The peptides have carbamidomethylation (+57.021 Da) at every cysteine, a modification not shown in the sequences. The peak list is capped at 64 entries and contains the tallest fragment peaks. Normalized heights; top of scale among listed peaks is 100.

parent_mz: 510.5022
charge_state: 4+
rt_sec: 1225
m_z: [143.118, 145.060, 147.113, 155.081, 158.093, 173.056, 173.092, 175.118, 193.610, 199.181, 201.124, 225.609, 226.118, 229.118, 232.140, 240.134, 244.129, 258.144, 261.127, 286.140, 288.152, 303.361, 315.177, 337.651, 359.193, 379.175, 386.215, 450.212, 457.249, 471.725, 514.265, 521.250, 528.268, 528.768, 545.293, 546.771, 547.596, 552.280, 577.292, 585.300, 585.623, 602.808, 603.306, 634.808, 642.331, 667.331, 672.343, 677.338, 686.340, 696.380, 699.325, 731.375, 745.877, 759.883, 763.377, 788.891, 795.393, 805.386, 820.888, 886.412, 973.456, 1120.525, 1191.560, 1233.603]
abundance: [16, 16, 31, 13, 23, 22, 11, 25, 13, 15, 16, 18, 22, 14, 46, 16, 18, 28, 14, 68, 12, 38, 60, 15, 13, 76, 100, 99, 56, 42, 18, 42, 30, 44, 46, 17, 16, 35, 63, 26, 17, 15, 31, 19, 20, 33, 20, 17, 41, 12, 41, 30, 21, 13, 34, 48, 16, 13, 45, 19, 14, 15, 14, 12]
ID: DGIIDKEDLRDTFAAM[+15.9949]GR
Match confidence: 0.99
Competing matches: none in contention
Calculated monoisotopic mass: 2037.9790 Da
Intensity explained: 68%
Source protein: Myosin regulatory light chain 11 (MYL11, Q96A32)
Position in protein: 42-59
Protein's organism: Homo sapiens
Annotation: y4-CH4SO 386.22, y4 450.21, y3 379.18, b3 286.14, y10++ 577.29, y3-CH4SO 315.18, y5-CH4SO 457.25, y14-CH4SO++ 788.89, y10-CH4SO++ 545.29, y2 232.14, y14++ 820.89, y5 521.25, b12++ 686.34, y12++ 699.33, y13++ 763.38, y12-CH4SO++ 667.33, y13-CH4SO++ 731.38, a3 258.14, y1 175.12, y1-NH3 158.09, b2 173.06, y11++ 634.81, b8 886.41, DK internal 244.13, EDLR internal 514.27, y4++ 225.61, b12-H2O++ 677.34, ID-CO internal 201.12, a2 145.06, y14+++ 547.60, b14++ 795.39, y11-CH4SO++ 602.81, y5++ 261.13, ID internal 229.12, y4-CH4SO++ 193.61, b13++ 759.88

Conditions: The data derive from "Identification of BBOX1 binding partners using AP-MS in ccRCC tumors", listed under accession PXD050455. This one is from Homo sapiens. The digestion used trypsin. Tandem mass spectra were obtained on Q Exactive HF by means of HCD fragmentation.